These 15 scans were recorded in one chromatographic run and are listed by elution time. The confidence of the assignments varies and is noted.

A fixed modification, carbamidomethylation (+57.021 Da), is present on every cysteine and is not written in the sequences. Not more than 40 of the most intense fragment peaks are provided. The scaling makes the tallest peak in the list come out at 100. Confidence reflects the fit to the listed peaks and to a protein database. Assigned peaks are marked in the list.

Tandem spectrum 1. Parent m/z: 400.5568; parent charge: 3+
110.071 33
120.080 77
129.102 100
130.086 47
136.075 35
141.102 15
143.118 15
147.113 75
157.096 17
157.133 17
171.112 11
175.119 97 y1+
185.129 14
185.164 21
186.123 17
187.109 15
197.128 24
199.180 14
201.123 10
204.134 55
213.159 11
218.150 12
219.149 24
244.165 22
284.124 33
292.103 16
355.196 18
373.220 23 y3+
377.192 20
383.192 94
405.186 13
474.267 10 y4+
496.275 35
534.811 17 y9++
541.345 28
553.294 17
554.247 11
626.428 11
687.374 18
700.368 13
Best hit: MLRPVETPTR
Est. probability: 0.90
Modified residues: none; Chemical formula: C51H90N16O15S; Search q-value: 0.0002

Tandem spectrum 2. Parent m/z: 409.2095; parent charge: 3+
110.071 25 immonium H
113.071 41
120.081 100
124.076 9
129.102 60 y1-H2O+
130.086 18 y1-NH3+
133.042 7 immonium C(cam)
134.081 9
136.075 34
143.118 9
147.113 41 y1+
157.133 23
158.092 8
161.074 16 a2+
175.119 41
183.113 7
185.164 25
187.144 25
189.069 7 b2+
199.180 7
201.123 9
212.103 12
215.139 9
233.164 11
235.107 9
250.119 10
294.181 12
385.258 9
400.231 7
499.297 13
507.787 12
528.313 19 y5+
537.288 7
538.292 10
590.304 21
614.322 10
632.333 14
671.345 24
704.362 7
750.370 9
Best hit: GMVICHPGQVK
Est. probability: 0.90
Modified residues: only the fixed ones; Chemical formula: C52H88N16O14S2; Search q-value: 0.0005
Probable second peptide in the scan: FGDNPIR [z=2] - 175.119: y1+; 385.258: y3+; 499.297: y4+; 614.322: y5+; 671.345: y6+

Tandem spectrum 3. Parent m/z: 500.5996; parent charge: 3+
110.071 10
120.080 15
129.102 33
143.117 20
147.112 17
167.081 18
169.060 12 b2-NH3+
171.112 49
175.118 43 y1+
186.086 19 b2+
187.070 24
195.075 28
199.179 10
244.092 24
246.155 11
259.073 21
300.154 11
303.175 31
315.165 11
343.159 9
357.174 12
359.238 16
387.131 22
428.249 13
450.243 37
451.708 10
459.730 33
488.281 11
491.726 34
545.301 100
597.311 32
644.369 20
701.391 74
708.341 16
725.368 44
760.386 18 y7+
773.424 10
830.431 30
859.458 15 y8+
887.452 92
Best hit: GQLGDAVVADGVDKR
Est. probability: 0.90
Modified residues: none; Chemical formula: C62H106N20O23; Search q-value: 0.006
Probable second peptide in the scan: LGEGVGELAR [z=2] - 171.112: b2+; 246.155: y2+; 300.154: b3+; 357.174: b4+; 359.238: y3+; 488.281: y4+; 545.301: y5+; 644.369: y6+; 701.391: y7+; 830.431: y8+; 887.452: y9+

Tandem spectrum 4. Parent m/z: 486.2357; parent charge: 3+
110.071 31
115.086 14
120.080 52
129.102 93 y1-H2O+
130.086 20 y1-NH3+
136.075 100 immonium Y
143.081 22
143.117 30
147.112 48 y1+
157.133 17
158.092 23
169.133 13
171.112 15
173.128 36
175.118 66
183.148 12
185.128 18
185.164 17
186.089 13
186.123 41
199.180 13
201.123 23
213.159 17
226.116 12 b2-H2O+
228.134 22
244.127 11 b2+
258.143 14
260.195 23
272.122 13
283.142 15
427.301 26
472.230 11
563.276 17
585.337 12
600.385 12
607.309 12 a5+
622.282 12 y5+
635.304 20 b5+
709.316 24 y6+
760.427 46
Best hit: KDDLYLSSEQMK
Est. probability: 0.90
Modified residues: none; Chemical formula: C62H101N15O23S; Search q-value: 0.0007

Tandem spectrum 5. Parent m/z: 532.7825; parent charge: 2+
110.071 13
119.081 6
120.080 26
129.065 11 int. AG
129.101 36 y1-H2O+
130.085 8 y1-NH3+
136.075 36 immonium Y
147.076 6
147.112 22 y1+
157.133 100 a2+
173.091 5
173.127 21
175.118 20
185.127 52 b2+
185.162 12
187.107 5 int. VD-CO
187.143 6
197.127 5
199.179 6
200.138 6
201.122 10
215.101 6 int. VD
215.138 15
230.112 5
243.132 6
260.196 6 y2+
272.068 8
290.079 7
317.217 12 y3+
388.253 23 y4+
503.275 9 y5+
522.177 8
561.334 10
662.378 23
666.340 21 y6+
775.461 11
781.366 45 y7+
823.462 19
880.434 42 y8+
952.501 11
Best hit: ALVDYDAGLK
Est. probability: 0.99
Modified residues: none; Chemical formula: C48H77N11O16; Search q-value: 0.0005

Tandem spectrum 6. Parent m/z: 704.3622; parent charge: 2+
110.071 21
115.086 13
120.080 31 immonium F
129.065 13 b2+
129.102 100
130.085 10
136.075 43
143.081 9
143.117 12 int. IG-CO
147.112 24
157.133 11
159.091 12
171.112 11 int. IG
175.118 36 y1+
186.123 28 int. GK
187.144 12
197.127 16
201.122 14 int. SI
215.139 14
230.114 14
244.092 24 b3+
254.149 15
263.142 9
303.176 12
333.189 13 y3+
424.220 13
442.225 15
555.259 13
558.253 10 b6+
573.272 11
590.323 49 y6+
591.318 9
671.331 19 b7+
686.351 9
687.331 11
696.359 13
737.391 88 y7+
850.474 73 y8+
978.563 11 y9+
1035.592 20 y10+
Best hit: AGDEGKLFGSIGTR
Est. probability: 0.99
Modified residues: none; Chemical formula: C60H98N18O21; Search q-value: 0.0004

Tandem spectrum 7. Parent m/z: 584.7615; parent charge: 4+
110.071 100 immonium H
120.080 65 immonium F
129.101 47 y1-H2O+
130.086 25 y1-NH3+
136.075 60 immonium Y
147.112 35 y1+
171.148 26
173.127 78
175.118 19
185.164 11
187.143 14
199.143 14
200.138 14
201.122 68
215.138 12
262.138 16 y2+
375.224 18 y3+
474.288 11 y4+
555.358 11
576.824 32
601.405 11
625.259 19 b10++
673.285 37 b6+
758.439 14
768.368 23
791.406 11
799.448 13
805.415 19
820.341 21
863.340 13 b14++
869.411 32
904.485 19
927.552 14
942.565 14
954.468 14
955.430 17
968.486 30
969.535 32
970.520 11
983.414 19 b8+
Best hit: TREGNDFYHEMEESHVLDK
Est. probability: 0.90
Modified residues: none; Chemical formula: C99H146N28O36S; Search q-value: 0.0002

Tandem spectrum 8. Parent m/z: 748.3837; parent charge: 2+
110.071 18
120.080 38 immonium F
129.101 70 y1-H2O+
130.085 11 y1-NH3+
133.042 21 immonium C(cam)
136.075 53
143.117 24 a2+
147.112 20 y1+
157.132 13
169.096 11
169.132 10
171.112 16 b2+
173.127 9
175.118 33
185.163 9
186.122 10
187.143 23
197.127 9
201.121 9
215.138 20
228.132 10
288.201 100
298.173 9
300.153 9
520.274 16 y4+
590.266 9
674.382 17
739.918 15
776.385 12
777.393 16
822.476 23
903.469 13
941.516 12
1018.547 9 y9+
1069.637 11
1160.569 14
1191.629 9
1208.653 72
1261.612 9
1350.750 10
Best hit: AVCFGEALKPEFK
Est. probability: 0.90
Modified residues: only the fixed ones; Chemical formula: C69H106N16O19S; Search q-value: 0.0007

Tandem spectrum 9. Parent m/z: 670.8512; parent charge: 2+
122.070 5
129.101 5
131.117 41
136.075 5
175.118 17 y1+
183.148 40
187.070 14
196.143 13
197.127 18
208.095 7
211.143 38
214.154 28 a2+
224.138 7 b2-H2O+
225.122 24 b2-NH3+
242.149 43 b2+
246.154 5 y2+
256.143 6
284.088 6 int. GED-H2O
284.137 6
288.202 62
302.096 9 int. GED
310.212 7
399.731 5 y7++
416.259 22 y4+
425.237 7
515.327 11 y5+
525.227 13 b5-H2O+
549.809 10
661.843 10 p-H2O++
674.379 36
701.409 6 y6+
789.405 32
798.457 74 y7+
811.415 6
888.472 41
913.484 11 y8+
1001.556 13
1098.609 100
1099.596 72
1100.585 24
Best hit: QLGEDPWVGIAR
Est. probability: 0.99
Modified residues: none; Chemical formula: C60H93N17O18; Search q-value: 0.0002

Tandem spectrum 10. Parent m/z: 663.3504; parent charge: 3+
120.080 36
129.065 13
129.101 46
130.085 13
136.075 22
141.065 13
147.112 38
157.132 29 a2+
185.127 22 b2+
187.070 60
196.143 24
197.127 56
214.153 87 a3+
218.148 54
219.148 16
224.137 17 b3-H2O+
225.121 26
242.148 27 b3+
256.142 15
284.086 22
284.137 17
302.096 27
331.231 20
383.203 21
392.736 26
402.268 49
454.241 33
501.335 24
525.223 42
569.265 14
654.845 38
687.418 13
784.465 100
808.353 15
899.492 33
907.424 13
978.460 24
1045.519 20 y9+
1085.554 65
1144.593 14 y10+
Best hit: IAGSDISSLVVEKAEENAR
Est. probability: 0.60
Probable second peptide in the scan: QLGEDPWVAIAK [z=2] - 147.112: y1+; 218.148: y2+; 331.231: y3+; 402.268: y4+; 687.418: y6+; 899.492: y8+

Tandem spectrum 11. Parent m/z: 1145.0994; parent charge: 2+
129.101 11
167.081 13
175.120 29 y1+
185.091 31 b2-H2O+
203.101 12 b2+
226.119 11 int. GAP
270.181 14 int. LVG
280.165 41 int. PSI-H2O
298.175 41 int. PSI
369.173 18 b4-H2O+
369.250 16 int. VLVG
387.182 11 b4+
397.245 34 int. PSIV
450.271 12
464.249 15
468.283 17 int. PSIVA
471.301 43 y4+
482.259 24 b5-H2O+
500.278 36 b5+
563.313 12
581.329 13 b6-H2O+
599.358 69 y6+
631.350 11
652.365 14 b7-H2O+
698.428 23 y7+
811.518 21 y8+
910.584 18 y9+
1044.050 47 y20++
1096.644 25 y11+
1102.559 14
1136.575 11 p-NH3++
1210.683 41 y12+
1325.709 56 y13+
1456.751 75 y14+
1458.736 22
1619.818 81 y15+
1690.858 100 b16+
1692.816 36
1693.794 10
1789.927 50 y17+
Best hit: TTPSIVAYMDNGEVLVGAPAKR
Est. probability: 0.99
Modified residues: none; Chemical formula: C100H165N27O32S; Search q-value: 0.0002

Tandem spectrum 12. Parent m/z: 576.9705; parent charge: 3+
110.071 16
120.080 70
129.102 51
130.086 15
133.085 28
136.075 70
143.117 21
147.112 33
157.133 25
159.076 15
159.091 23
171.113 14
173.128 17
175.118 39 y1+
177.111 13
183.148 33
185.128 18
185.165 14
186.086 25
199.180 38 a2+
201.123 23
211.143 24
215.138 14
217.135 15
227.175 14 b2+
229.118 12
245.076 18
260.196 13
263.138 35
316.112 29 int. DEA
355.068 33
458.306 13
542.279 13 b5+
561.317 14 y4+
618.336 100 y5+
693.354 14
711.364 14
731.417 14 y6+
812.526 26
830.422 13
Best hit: LLDEAVAGDNIGCLLR
Est. probability: 0.90
Modified residues: only the fixed ones; Chemical formula: C73H125N21O25S; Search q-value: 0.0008

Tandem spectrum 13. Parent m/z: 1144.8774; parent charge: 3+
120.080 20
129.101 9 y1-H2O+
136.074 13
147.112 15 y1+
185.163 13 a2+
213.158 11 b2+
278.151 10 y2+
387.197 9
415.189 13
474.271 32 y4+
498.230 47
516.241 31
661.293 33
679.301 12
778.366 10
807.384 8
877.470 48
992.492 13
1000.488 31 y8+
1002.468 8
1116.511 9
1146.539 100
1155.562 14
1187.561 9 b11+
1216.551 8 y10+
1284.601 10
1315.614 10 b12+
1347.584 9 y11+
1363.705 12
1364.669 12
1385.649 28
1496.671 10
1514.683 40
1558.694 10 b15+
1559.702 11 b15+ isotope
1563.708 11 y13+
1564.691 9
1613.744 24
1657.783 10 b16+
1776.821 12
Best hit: IVDSAAEMDRVQAGDVLVTDMTDPNWEPVMK
Est. probability: 0.90
Modified residues: none; Chemical formula: C146H234N38O51S3; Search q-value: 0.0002

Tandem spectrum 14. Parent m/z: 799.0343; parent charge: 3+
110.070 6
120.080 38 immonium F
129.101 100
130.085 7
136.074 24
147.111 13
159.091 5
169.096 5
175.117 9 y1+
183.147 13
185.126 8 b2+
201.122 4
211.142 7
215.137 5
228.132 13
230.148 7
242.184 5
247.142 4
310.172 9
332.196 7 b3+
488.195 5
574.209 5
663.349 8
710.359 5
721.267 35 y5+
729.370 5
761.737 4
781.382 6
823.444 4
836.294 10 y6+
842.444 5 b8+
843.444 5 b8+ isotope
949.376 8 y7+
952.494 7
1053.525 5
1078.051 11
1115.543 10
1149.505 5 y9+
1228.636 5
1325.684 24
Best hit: LAFVAPENPCFSILDPECCR
Est. probability: 0.90
Modified residues: only the fixed ones; Chemical formula: C104H159N27O32S3; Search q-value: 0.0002
Probable second peptide in the scan: IKADTEALTKPLYELSAELYK [z=3] - 147.111: y1+; 242.184: b2+; 310.172: y2+; 729.370: b7+; 823.444: y7+; 952.494: y8+; 1228.636: y10+; 1325.684: y11+

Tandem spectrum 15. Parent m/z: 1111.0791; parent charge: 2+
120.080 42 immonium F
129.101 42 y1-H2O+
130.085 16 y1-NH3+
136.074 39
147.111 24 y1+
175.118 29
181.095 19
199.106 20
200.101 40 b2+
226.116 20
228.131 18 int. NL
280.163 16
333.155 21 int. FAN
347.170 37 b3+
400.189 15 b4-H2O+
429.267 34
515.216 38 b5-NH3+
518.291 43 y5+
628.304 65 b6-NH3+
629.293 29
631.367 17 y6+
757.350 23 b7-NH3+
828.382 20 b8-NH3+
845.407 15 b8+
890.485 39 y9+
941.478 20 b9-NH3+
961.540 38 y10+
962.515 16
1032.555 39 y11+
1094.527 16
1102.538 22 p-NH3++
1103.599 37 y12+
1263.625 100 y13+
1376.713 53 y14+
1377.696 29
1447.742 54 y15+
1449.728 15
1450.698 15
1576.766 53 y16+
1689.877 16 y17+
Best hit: QAFANLEAICAAAGTTLGNTVK
Est. probability: 0.90
Modified residues: only the fixed ones; Chemical formula: C95H157N27O32S; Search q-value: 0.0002

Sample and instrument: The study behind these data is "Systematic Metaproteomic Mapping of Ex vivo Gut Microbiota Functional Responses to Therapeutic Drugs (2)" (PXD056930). Experimental condition: organism: human gut metagenome; material: feces (ex vivo cultured gut microbiota). Digested with trypsin. Run on Orbitrap Exploris 480, fragmented with HCD.